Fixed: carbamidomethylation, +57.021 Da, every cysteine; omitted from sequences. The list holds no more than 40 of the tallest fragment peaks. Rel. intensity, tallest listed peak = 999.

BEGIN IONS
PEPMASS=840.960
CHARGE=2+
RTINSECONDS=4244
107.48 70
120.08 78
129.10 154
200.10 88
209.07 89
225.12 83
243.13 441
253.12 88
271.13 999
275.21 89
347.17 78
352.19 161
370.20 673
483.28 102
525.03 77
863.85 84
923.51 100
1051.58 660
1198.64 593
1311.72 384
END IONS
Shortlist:
  (ac)-EVVIFGAASELFTKK: 0.30
  another sequence or form: 0.70
Neutral mass: 1679.905 Da
Annotation:
271.13  b2
370.20  b3
1051.58  y10
1198.64  y11
243.13  a2
1311.72  y12
352.19  b3-H2O
129.10  y1-H2O
483.28  b4
923.51  y8
275.21  y2
200.10  int GAA
253.12  b2-H2O
120.08  F immonium
347.17  int FGAA

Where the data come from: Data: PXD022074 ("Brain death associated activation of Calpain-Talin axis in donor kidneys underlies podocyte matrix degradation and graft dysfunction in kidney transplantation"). Source species: Homo sapiens. Protein digestion was performed with trypsin. The instrument used was Q Exactive HF.